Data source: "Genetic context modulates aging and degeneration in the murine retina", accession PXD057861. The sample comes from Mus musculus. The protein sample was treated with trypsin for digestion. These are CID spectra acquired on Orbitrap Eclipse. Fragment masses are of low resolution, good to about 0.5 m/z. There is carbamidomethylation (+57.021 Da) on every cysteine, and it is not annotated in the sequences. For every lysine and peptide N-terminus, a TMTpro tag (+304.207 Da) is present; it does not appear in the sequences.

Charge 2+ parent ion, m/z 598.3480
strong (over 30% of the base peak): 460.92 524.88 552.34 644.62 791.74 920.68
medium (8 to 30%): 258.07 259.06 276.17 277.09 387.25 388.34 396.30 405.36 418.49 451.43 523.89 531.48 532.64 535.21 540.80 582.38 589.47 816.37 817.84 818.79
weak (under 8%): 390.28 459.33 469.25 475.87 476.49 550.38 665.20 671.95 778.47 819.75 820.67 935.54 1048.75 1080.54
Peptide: IIIFEQE
How sure: 99%
Alternative assignments: -
Modifications: only the fixed ones | Formula: C50[13C]7H91N9[15N]2O16 | Precursor mass error: -0.5 ppm | Bond coverage: 6 of 6 | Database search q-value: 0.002 | From protein: Beta-crystallin B2 (Crybb2, P62696) | Position in protein: 19-25 | Organism: Mus musculus | Specificity: one end was not made by the enzyme | Order not fixed by the main ion series: none
Assignments:
* 276.17 = y(2)
* 405.36 = y(3)
* 552.34 = y(4)
* 778.47 = y(6)
* 418.49 = b(1)
* 531.48 = b(2)
* 644.62 = b(3)
* 791.74 = b(4)
* 920.68 = b(5)
* 1048.75 = b(6)
* 387.25 = y(3)-H2O
* 388.34 = y(3)-NH3
* 390.28 = a(1)
* 589.47 = precursor-H2O++